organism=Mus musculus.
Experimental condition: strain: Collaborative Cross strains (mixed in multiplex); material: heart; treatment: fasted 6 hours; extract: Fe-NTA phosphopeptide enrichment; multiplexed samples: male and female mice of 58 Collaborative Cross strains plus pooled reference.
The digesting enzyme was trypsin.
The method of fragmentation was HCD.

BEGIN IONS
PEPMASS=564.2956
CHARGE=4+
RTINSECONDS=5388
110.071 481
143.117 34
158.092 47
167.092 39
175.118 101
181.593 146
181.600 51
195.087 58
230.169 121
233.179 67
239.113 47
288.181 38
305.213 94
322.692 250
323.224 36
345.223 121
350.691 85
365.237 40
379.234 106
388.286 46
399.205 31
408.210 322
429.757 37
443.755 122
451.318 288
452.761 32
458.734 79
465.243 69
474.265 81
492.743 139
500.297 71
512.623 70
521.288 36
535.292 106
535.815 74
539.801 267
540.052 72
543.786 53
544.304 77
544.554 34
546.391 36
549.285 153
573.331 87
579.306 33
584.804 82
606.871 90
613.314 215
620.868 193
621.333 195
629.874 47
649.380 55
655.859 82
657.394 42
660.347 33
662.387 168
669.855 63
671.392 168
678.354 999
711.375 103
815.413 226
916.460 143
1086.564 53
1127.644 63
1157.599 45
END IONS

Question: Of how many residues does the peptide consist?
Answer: A total of 17 residues.

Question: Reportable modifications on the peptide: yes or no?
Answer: Yes - a TMTpro tag on the N-terminus and phosphorylation on S3.

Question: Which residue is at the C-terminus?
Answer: Arginine, written R.

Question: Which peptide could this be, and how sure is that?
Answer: [TMTpro]-RNS[Phospho]IEIAGLTHGFEGLR [99%]

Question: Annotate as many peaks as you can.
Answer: 175.118 y1; 345.223 y3; 474.265 y4; 621.333 y5; 678.354 y6; 815.413 y7; 408.210 y7++; 916.460 y8; 458.734 y8++; 1086.564 y10; 543.786 y10++; 1157.599 y11; 579.306 y11++; 288.181 b2++; 492.743 b5++; 549.285 b6++; 584.804 b7++; 613.314 b8++; 669.855 b9++; 158.092 y1-NH3; 660.347 y6-H2O; 399.205 y7-H2O++; 322.692 b3-H3PO4++; 379.234 b4-H3PO4++; 443.755 b5-H3PO4++; 500.297 b6-H3PO4++; 535.815 b7-H3PO4++; 1127.644 b8-H3PO4; 620.868 b9-H3PO4++; 671.392 b10-H3PO4++; 711.375 b10-H2O++; 539.801 prec-H3PO4++++; 167.092 int(HG-CO); 195.087 int(HG); 239.113 int(TH); 110.071 imm. H; 305.213 whole tag; 540.052 prec-H3PO4++++ M+1

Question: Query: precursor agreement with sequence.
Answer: Calculation gives m/z 564.2971, hence an error of -2.6 ppm.

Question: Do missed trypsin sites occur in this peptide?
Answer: 1 left uncut: after R1.